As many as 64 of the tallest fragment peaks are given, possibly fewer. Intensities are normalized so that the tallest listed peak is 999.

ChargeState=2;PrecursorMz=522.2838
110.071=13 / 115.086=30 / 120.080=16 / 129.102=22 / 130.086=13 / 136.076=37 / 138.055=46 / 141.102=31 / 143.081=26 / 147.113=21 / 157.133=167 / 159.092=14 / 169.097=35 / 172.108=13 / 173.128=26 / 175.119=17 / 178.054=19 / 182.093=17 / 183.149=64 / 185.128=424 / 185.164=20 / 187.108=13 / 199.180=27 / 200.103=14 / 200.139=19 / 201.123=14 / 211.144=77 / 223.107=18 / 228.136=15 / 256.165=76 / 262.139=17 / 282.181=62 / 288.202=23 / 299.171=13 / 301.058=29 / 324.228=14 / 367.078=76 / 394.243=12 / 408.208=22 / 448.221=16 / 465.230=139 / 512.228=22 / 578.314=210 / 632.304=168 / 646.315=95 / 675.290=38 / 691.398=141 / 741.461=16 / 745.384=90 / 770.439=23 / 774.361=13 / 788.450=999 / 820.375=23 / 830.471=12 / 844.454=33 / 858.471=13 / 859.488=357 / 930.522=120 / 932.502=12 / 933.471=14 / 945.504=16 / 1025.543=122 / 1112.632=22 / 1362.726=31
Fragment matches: y5 632.304, y6 745.384, y7 844.454, y1-H2O 129.102, y1 147.113, b2-H2O 182.093, y2 262.139, y3 448.221, imm. W 159.092, b2 200.103, a2 172.108, y1-NH3 130.086, b3 299.171, b4-H2O 394.243
Ranked matches:
  QAVLPSWDK | 75%

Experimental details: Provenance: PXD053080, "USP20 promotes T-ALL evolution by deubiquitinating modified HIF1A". The sample under study is from Homo sapiens. Experimental condition: material: cell lysate immunoprecipitate; genotype: USP20-Flag overexpression; treatment: anti-Flag (USP20-Flag) pull-down. Digested with trypsin. Run on Orbitrap Exploris 480. Fragment peaks have been charge-reduced to 1+ wherever their charge could be determined.